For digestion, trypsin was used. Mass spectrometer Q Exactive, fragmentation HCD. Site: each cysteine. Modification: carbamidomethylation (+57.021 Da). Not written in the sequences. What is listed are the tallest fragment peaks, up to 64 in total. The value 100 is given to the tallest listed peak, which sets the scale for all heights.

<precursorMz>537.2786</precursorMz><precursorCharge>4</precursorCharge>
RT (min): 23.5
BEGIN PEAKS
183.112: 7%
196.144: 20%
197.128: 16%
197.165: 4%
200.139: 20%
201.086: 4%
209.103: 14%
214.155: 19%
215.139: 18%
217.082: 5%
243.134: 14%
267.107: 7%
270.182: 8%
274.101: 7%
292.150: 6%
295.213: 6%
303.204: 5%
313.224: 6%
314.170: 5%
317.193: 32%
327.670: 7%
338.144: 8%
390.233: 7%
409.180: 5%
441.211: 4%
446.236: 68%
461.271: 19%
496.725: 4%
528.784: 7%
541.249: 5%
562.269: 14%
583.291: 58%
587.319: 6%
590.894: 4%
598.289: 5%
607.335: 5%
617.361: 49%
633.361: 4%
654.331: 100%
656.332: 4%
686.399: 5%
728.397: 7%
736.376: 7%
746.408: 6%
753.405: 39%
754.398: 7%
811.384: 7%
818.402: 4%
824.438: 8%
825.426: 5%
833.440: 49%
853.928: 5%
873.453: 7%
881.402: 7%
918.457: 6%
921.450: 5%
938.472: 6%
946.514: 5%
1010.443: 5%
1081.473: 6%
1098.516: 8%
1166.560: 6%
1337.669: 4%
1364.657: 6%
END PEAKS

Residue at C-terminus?
That is arginine (R).

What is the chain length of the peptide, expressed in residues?
It contains 19 residues.

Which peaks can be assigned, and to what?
[(317.19, "y3 +AAR"), (446.24, "y4 +E"), (583.29, "y5 +H"), (292.15, "y5^2+"), (654.33, "y6 +A"), (327.67, "y6^2+"), (753.41, "y7 +V"), (824.44, "y8 +A"), (938.47, "y9 +N"), (1098.52, "y10 +C"), (200.14, "b2 +AK"), (313.22, "b3 +L"), (736.38, "y7-NH3"), (921.45, "y9-NH3"), (1081.47, "y10-NH3"), (541.25, "y10-NH3^2+"), (183.11, "b2-NH3"), (295.21, "b3-H2O"), (201.09, "internal-EA"), (209.10, "internal-AH"), (215.14, "internal-LE-CO"), (243.13, "internal-LE"), (267.11, "internal-HE"), (314.17, "internal-LEA"), (338.14, "internal-AHE"), (409.18, "internal-AHEA")]

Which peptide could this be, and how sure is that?
AKLEALRHECNAVAHEAAR
Confidence: 99%
Probable co-eluting peptide: QLSEGVASGVK/2 at m/z 537.79, with y3 303.20, y4 390.23, y5 461.27, y7 617.36, y8 746.41, y9 833.44, y10 946.51